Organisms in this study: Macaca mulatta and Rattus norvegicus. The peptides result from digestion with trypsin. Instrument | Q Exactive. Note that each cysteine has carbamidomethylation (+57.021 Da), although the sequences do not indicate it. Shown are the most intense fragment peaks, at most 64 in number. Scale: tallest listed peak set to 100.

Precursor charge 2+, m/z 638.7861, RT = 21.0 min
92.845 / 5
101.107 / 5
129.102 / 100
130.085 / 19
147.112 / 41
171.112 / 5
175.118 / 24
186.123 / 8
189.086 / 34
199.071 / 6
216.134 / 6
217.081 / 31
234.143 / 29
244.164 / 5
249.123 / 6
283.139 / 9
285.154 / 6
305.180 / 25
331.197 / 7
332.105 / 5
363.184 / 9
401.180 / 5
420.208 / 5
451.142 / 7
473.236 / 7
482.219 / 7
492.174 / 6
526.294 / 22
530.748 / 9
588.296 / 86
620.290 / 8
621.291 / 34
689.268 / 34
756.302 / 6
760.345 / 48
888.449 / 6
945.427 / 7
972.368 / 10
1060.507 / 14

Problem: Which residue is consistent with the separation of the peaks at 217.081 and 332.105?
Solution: The gap amounts to 115.024; the matching residue is asparagine (N) with deamidation at residue mass 115.027.

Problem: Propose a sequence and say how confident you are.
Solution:
* SEN(+0.98)GKGDPADASK - 99%

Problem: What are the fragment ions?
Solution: 101.11 imm(K), 129.10 y1-H2O, 130.09 y1-NH3, 147.11 y1, 186.12 internal GK, 189.09 a2, 199.07 b2-H2O, 216.13 y2-H2O, 217.08 b2, 234.14 y2, 305.18 y3, 332.11 b3, 420.21 y4, 473.24 y10^2, 530.75 y11^2, 588.30 y6, 689.27 b7, 760.35 y8, 888.45 y9

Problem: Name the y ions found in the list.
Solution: y1, y2, y3, y4, y6, y8, y9, y10 and y11.

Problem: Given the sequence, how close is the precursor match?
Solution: The mass error is -0.2 ppm, as the calculated m/z is 638.7862.

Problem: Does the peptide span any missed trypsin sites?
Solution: 1, located after K5.

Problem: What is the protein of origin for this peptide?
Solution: APC membrane recruitment protein 2 (AMER2, F7HQM9, Macaca mulatta), residues 171 to 183.